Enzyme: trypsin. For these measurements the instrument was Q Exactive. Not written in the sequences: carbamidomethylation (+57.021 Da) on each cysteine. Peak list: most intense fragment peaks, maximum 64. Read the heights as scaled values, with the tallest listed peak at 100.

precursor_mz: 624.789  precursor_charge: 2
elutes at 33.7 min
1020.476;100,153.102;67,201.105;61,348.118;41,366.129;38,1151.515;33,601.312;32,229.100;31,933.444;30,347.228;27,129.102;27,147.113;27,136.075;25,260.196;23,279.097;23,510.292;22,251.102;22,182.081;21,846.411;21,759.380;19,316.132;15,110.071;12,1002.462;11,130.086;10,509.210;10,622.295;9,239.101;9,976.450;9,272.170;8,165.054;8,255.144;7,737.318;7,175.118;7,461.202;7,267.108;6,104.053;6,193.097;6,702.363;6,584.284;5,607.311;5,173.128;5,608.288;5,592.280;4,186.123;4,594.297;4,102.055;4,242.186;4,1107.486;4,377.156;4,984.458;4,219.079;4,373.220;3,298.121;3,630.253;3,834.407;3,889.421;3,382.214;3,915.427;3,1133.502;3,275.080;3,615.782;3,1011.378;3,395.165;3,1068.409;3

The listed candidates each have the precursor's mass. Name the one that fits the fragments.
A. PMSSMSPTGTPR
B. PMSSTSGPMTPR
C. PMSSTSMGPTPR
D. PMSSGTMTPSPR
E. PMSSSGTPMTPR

E - PMSSSGTPMTPR. The number of matched b and y ions is 9 for A, 10 for B, 9 for C, 8 for D and 12 for E.

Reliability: very high
What each peak is: immonium M (104.05), y1 (175.12), a2 (201.11), internal MS (219.08), b2 (229.10), y2-NH3 (255.14), y2 (272.17), b3-H2O (298.12), b3 (316.13), y3 (373.22), y5-NH3 (584.28), y5 (601.31), precursor-H2O++ (615.78), b7-H2O (630.25), y6 (702.36), y7 (759.38), y8 (846.41), y9-H2O (915.43), y9 (933.44), y10-H2O (1002.46), y10 (1020.48), y11-H2O (1133.50), y11 (1151.52)